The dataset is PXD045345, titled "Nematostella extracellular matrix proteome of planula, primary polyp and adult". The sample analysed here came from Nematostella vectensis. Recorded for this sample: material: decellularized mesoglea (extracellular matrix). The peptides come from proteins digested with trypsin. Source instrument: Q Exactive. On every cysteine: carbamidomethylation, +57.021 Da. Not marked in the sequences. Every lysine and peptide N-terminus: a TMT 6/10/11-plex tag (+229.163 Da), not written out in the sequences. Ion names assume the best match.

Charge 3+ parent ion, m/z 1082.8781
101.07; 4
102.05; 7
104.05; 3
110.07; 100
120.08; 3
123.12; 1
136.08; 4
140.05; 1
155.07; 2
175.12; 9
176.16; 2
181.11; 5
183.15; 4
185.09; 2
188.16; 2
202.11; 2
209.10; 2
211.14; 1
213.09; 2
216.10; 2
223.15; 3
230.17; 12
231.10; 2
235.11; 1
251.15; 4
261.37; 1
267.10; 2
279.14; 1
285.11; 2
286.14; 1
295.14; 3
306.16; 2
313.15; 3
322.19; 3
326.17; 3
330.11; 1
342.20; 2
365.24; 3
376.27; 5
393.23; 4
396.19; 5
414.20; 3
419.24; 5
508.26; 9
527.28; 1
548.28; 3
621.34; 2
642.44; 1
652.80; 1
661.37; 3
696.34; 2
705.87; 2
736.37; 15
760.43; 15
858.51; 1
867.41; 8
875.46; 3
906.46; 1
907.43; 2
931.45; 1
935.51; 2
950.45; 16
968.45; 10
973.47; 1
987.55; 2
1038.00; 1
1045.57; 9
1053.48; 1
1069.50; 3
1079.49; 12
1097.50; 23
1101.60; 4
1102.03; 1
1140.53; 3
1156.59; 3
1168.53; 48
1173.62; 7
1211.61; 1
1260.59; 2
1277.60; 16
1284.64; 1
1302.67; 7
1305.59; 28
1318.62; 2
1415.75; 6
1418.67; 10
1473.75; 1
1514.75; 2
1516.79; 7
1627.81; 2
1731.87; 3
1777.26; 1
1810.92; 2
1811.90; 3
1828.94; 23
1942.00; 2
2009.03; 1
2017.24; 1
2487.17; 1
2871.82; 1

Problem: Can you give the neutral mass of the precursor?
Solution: It is 3245.612 Da, since (m/z − 1.00728) × 3 gives that value.

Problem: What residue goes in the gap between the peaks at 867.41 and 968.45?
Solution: A gap of 101.04 fits threonine (T), residue mass 101.05.

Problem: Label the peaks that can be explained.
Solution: y1 +R (175.12); y2 +M (306.16); y3 +I (419.24); y4 +E (548.28); y5 +L (661.37); y6 +V (760.43); y7 +D (875.46); y9 +GL (1045.57); y10 +Q (1173.62); y11 +E (1302.67); y12 +L (1415.75); y13 +T (1516.79); y16 +PSQ (1828.94); b1 +Y (393.23); b2 +D (508.26); b3 +L (621.34); b4 +D (736.37); b5 +M (867.41); b6 +T (968.45); b7 +E (1097.50); b8 +A (1168.53); b9 +H (1305.59); b10 +L (1418.67); b20 (2487.17); y5-H2O²⁺ (322.19); y10-NH3 (1156.59); y11-H2O (1284.64); y14-NH3 (1627.81); y16-H2O (1810.92); y16-NH3 (1811.90); y16-NH3²⁺ (906.46); b6-H2O (950.45); b7-H2O (1079.49); b14-H2O²⁺ (907.43); a1 (365.24); a7 (1069.50); a9 (1277.60); internal AH-CO (181.11); internal LP-CO (183.15); internal PS (185.09); internal AH (209.10); internal LP (211.14); internal TE-H2O (213.09); internal SQ (216.10); internal HL-CO (223.15); internal TE (231.10); internal HL (251.15); internal GLD (286.14); internal PSQ-H2O (295.14); internal PSQ (313.15); internal VLE (342.20); internal PSQT (414.20); internal PSQTL (527.28); Imm-Q (101.07); Imm-E (102.05); Imm-M (104.05); Imm-H (110.07); Imm-Y (136.08); intact tag (230.17)

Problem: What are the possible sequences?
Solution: YDLDMTEAHLPSQTLEQGLDVLEIMR [99%]